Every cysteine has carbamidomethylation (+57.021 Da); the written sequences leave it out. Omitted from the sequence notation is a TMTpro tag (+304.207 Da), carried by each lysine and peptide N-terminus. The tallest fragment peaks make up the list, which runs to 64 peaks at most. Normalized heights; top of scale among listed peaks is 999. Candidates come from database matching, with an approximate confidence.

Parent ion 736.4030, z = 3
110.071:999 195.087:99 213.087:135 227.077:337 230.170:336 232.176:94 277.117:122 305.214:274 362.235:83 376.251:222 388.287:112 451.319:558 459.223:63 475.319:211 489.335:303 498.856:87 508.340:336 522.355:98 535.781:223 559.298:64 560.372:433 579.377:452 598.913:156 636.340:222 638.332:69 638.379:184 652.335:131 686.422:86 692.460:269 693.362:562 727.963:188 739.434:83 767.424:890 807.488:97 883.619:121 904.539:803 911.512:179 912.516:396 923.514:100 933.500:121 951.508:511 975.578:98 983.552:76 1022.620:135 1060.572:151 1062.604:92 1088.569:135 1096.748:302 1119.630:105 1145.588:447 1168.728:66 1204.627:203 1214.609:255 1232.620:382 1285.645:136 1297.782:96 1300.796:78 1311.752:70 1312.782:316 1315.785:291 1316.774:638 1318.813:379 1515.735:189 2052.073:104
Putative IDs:
- GLYEPSHGSAPDIAGK (very high, 99%)
PTMs: only the fixed ones | Chemical formula: C86[13C]14H157N21[15N]4O30 | Monoisotopic mass: 2206.1879 Da | Precursor error: -0.3 ppm | Cleavages seen: 14 of 15 | Residues the ladder does not order: P5-S6
Peak annotations: {"451.319": "y1", "508.340": "y2", "579.377": "y3", "692.460": "y4", "807.488": "y5", "904.539": "y6", "975.578": "y7", "1062.604": "y8", "1119.630": "y9", "362.235": "b1", "475.319": "b2", "638.379": "b3", "767.424": "b4", "951.508": "b6", "1088.569": "b7", "1145.588": "b8", "1232.620": "b9", "652.335": "b10^2+", "1515.735": "b12", "933.500": "b6-18", "535.781": "b7-18^2+", "1214.609": "b9-18", "1285.645": "b10-18", "739.434": "a4", "923.514": "a6", "1060.572": "a7", "1204.627": "a9", "195.087": "HG internal", "213.087": "PD internal", "110.071": "imm. H", "305.214": "tag ion"}

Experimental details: Protease for the digest: trypsin. Tandem mass spectra were obtained on Orbitrap Exploris 480. The software merged each recognised isotope cluster into one peak at charge 1.